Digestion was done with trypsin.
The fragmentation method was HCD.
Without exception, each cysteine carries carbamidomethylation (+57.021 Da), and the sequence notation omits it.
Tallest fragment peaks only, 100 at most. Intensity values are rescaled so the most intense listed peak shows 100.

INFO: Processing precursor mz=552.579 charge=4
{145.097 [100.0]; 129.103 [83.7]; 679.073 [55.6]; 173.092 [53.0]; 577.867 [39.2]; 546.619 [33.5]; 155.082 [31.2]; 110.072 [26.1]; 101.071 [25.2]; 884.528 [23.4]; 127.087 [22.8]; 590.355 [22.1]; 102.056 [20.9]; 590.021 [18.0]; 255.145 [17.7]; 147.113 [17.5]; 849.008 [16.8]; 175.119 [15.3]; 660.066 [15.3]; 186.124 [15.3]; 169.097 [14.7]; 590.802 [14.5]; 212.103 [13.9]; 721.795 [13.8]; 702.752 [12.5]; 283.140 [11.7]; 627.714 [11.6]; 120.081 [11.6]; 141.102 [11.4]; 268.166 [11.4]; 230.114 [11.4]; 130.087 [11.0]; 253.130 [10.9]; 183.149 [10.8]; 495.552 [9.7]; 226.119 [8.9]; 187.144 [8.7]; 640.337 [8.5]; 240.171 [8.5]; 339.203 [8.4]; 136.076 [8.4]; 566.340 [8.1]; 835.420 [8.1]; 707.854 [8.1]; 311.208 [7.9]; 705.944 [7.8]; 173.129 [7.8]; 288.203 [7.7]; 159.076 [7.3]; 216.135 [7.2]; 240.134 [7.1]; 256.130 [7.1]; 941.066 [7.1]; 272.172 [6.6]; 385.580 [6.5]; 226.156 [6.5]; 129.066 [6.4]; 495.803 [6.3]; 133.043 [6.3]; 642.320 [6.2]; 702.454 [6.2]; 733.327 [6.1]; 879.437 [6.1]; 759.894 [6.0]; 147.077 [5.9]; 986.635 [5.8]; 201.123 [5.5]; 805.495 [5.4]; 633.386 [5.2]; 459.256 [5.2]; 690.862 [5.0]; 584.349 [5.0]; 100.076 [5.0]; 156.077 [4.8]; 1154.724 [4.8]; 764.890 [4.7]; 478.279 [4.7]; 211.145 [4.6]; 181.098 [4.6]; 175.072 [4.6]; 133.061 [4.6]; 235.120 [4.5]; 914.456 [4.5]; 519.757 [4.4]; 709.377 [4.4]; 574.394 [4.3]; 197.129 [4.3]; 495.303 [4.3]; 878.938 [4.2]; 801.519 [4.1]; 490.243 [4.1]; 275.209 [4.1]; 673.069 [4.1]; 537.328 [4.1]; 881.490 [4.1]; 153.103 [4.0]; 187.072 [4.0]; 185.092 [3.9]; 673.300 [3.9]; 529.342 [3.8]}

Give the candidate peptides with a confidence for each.
TAGPIASAQKQPAGKVQIVSKK 99%

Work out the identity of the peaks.
145.097 [a2]; 129.103 [y1-H2O]; 679.073 [y20+++]; 173.092 [b2]; 577.867 [y11++]; 155.082 [b2-H2O]; 101.071 [imm(Q)]; 884.528 [y17++]; 590.355 [y17+++ 13C]; 590.021 [y17+++]; 147.113 [y1]; 849.008 [y16++]; 660.066 [y19+++]; 186.124 [int(GK)]; 169.097 [int(PA)]; 212.103 [b3-H2O]; 702.752 [y21+++]; 627.714 [y18+++]; 141.102 [int(PA-CO)]; 268.166 [int(GPI)]; 230.114 [b3]; 130.087 [y1-NH3]; 183.149 [int(PI-CO)]; 495.552 [y19++++ 13C]; 226.119 [int(QP)]; 339.203 [int(AGPI)]; 566.340 [y16+++]; 705.944 [y13++]; 159.076 [int(AS)]; 216.135 [int(SK)]; 941.066 [y18++]; 385.580 [y11+++]; 129.066 [int(AG)]; 495.803 [y19++++ 13C2]; 702.454 [y6]; 986.635 [y9]; 805.495 [y15++]; 633.386 [y12-NH3++]; 1154.724 [y11]; 211.145 [int(PI)]; 574.394 [y5]; 495.303 [y19++++]; 801.519 [y7]; 275.209 [y2]; 537.328 [y15+++]; 529.342 [y10++]